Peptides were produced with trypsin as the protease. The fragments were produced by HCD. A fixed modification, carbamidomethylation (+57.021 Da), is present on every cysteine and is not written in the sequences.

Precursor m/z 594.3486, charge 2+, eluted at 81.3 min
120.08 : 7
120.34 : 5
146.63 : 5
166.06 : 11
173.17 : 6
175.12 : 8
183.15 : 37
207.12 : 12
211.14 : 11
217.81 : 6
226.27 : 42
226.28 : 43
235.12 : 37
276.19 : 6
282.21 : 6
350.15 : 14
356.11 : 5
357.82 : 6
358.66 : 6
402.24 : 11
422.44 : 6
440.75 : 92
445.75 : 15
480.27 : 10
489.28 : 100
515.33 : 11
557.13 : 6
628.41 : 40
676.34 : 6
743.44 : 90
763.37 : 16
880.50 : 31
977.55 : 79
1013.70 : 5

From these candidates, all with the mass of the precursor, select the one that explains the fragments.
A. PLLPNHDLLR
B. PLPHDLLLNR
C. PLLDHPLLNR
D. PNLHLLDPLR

B, i.e. PLPHDLLLNR. Looking at matched b and y ions, we get 4 for A, 10 for B, 6 for C and 1 for D.

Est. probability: 99%
Explained peaks:
  175.12 y1
  402.24 y3
  515.33 y4
  628.41 y5
  743.44 y6
  880.50 y7
  440.75 y7²⁺
  977.55 y8
  489.28 y8²⁺
  211.14 b2
  480.27 y8-H2O²⁺
  183.15 a2
  207.12 int. PH-CO
  235.12 int. PH
  350.15 int. PHD